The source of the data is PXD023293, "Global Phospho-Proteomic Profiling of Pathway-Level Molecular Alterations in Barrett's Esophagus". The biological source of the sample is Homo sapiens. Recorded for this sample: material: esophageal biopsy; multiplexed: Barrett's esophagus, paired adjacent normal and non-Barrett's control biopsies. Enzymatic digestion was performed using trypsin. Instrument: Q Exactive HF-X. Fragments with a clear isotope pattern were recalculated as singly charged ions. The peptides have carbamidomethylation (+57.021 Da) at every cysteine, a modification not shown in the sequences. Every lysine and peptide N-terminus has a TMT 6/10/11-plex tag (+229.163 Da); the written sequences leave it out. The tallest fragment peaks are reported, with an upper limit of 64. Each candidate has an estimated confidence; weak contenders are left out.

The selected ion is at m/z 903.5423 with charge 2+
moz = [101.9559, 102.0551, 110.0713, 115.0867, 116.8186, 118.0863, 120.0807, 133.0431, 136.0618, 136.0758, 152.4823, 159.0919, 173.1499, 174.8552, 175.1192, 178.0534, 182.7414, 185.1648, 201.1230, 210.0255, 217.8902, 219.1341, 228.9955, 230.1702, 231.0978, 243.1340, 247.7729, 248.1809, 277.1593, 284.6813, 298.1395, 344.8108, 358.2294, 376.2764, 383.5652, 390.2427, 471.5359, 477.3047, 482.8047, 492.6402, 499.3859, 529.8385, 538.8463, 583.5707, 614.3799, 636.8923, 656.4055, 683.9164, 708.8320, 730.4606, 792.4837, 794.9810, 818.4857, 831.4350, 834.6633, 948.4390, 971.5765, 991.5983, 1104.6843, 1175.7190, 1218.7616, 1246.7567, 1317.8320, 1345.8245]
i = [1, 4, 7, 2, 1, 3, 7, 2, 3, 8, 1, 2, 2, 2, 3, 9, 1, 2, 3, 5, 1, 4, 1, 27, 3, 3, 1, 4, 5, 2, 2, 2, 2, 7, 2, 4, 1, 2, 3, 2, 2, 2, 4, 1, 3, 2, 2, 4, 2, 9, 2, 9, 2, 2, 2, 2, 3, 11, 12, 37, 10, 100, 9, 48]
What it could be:
- QFKEIAAVIETV: 99%
Formula: C78[13C]8H142N16[15N]2O23
Calculated monoisotopic mass: 1805.0704 Da
Explained intensity: 67%
From protein: COMM domain-containing protein 6 (COMMD6, Q7Z4G1)
Position in protein: 74-85
Taxon: Homo sapiens
Measured neutral mass: 1805.070 Da
Stretches of unproven order: F2-E4, I9-E10
Peaks accounted for:
- 102.06: Imm-E
- 118.09: y1
- 120.08: Imm-F
- 201.12: y2-H2O
- 219.13: y2
- 230.17: whole tag
- 231.10: internal ET
- 243.13: internal EI
- 358.23: b1
- 477.30: a2
- 991.60: b4
- 1104.68: b5
- 1175.72: b6
- 1218.76: a7
- 1246.76: b7
- 1317.83: a8
- 1345.82: b8